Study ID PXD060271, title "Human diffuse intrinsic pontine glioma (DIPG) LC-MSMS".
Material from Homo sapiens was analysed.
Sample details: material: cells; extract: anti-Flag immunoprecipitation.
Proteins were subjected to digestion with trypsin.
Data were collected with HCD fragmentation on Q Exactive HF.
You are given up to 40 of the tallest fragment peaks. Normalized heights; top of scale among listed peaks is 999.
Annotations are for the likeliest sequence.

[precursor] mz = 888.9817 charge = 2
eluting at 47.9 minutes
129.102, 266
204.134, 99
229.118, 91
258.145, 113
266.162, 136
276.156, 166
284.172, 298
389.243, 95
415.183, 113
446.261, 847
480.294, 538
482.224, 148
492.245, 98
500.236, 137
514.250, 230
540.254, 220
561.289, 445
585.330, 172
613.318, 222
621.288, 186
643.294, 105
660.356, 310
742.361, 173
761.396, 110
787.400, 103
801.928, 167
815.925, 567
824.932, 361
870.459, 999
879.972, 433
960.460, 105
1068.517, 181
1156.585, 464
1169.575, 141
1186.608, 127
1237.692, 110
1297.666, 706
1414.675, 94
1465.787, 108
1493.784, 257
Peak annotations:
- 1297.666: b10
- 815.925: b13²⁺
- 480.294: y4
- 879.972: precursor-H2O²⁺
- 284.172: y2
- 129.102: y1-H2O
- 1493.784: b12
- 540.254: b4
- 1068.517: b8
- 801.928: y13-H2O²⁺
- 1169.575: b9
- 266.162: y2-H2O
- 1237.692: y10
- 1465.787: a12
Leading candidate: RNPD(+57.02)TQWITKPVHK
Est. probability: 0.20
Could also be: (+57.02)-RNPDTQWITKPVHK (0.15)